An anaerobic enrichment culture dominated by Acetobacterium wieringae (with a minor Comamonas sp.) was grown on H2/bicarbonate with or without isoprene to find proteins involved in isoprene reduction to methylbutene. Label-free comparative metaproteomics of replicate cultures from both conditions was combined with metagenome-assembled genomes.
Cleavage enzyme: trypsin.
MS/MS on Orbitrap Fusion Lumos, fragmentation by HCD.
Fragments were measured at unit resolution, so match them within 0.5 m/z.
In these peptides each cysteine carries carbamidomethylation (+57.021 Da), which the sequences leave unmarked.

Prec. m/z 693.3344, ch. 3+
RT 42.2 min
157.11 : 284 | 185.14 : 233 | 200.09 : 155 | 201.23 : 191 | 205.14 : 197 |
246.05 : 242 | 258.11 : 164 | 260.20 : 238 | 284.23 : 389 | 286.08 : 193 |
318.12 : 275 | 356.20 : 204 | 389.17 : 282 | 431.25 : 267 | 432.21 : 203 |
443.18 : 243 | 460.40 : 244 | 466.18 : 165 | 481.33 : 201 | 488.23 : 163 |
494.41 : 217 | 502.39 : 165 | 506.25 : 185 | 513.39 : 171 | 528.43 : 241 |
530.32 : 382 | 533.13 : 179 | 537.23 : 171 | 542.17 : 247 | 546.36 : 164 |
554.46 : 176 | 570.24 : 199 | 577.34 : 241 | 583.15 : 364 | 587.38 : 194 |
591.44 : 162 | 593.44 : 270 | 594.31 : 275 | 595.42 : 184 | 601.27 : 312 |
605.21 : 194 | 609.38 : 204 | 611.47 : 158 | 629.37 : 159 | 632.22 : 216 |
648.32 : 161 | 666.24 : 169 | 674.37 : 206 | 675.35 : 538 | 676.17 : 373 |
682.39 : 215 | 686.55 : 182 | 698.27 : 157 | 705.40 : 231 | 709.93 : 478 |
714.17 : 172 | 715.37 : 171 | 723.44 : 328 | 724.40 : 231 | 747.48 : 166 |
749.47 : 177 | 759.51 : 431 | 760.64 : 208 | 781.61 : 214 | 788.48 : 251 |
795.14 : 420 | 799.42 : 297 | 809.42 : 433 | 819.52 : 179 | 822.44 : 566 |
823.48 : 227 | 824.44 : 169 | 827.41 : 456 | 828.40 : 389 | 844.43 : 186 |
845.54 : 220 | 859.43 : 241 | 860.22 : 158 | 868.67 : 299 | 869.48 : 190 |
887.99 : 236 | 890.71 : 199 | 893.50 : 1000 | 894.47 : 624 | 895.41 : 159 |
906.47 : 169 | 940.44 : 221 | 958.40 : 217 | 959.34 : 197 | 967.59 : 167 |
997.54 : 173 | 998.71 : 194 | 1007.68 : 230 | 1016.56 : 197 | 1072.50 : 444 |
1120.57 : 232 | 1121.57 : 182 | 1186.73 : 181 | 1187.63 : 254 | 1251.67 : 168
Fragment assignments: 157.11 -> a2 | 185.14 -> b2 | 284.23 -> y2 | 431.25 -> y3 | 443.18 -> b4 | 577.34 -> y4-NH3 | 593.44 -> b11++ | 594.31 -> y4 | 705.40 -> y5-H2O | 723.44 -> y5 | 799.42 -> a8 | 809.42 -> b8-H2O or y14-H2O++ | 822.44 -> y6 | 823.48 -> y6 isotope | 827.41 -> b8 | 893.50 -> y7 | 894.47 -> y7 isotope | 940.44 -> b9-H2O | 958.40 -> b9 | 1072.50 -> b10 | 1120.57 -> y9 | 1121.57 -> y9 isotope | 1251.67 -> y10
Candidates, best first: {"SPEEVDGLMNIAVEYFHK": "high, 99%"}
Modified residues: none; Formula: C93H140N22O30S; Precursor error: -0.6 ppm; Explained intensity: 31%; Backbone bonds with an ion: 11 of 17; Measured neutral mass: 2076.981 Da